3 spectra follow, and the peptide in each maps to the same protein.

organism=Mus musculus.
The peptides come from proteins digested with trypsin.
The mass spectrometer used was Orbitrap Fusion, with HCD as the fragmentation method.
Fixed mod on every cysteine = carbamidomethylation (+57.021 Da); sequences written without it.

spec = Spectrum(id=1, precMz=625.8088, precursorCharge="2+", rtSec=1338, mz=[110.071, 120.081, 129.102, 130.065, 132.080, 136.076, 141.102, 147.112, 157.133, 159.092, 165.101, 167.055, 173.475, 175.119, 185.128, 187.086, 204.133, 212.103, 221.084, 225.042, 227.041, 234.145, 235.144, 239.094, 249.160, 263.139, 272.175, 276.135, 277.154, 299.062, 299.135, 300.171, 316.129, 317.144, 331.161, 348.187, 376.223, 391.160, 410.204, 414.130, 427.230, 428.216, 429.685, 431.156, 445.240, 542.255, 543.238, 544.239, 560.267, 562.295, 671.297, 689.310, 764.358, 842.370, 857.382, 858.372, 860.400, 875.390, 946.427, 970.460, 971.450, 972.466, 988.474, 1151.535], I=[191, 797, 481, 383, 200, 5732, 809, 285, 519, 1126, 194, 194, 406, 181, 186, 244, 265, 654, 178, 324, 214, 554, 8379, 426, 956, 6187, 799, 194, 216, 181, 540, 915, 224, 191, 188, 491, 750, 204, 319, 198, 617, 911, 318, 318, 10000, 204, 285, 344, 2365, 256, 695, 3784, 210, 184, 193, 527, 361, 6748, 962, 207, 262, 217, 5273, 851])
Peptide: VYLWEDPNSK, 99%
Fragment matches: y1 147.112, y2 234.145, y3 348.187, y4 445.240, y5 560.267, y6 689.310, y7 875.390, y8 988.474, y9 1151.535, b2 263.139, b3 376.223, y1-H2O 129.102, y3-NH3 331.161, y4-H2O 427.230, y4-NH3 428.216, y5-H2O 542.255, y5-NH3 543.238, y6-H2O 671.297, y7-H2O 857.382, y7-NH3(2+) 429.685, y8-H2O 970.460, y8-NH3 971.450, a2 235.144, PN internal 212.103, YL-CO internal 249.160, LW-CO internal 272.175, YL internal 277.154, PNS internal 299.135, LW internal 300.171, WE internal 316.129, WED internal 431.156, LWED internal 544.239, immonium Y 136.076, immonium W 159.092

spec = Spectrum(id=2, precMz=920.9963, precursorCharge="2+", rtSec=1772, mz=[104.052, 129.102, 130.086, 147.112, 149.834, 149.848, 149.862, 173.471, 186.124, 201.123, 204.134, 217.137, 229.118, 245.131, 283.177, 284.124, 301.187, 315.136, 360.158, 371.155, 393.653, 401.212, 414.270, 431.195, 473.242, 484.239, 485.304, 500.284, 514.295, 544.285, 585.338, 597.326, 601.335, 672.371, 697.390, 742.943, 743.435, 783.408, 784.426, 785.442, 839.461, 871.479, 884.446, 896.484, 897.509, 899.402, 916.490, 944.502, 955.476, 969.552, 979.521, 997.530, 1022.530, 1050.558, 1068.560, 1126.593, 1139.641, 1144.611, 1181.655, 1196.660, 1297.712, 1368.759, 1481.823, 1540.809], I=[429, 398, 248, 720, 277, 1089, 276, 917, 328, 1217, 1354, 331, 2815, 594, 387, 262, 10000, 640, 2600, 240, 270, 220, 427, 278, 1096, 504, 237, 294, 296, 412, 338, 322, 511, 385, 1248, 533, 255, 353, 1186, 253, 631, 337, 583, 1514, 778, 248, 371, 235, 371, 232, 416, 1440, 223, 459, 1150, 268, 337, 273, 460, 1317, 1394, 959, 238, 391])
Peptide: DIMLATGK[GG]LSPDAIPGK, 99%
Fragment matches: y1 147.112, y2 204.134, y3 301.187, y4 414.270, y5 485.304, y7 697.390, y8 784.426, y9 897.509, y10 1139.641, y11 1196.660, y12 1297.712, y13 1368.759, y14 1481.823, b2 229.118, b3 360.158, b4 473.242, b5 544.285, b8 944.502, b10 1144.611, b14 1540.809, y1-H2O 129.102, y1-NH3 130.086, y2-H2O 186.124, y3-H2O 283.177, b10-H2O 1126.593, a2 201.123, a8 916.490, IM-CO internal 217.137, IM internal 245.131, PDA internal 284.124, SPDA internal 371.155, TGK[GG] internal 401.212, GK[GG]LS internal 500.284, TGK[GG]L internal 514.295, immonium M 104.052

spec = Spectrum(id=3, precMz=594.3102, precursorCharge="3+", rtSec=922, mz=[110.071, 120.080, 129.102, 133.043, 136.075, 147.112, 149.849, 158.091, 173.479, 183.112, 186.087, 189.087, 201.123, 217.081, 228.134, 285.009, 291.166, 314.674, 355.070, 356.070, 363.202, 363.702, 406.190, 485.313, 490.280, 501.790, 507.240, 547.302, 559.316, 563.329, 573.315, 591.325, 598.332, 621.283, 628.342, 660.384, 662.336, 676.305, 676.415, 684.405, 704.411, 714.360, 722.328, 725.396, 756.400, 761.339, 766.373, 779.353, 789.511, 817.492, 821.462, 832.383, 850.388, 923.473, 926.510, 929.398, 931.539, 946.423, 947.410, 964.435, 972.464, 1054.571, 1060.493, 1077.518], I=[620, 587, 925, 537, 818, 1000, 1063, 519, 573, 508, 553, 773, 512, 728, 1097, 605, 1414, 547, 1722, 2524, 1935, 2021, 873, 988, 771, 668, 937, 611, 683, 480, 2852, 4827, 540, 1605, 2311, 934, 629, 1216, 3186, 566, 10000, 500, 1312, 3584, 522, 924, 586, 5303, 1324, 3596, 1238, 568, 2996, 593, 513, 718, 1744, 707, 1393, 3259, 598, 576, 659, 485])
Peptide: RVYATILNAGTNTDGSK, 99%
Fragment matches: y1 147.112, y3 291.166, y4 406.190, y5 507.240, y6 621.283, y7 722.328, y8 779.353, y9 850.388, y10 964.435, y11 1077.518, b4 490.280, b5 591.325, b6 704.411, b7 817.492, b8 931.539, b9(2+) 501.790, y1-H2O 129.102, y8-H2O 761.339, y9-H2O 832.383, y10-H2O 946.423, y10-NH3 947.410, y11-NH3 1060.493, b2-NH3(2+) 120.080, b5-H2O 573.315, a5 563.329, a6 676.415, NA-CO internal 158.091, NA internal 186.087, TD-CO internal 189.087, TD internal 217.081, LN internal 228.134, immonium Y 136.075

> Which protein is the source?
Fatty acid synthase (Fasn, P19096).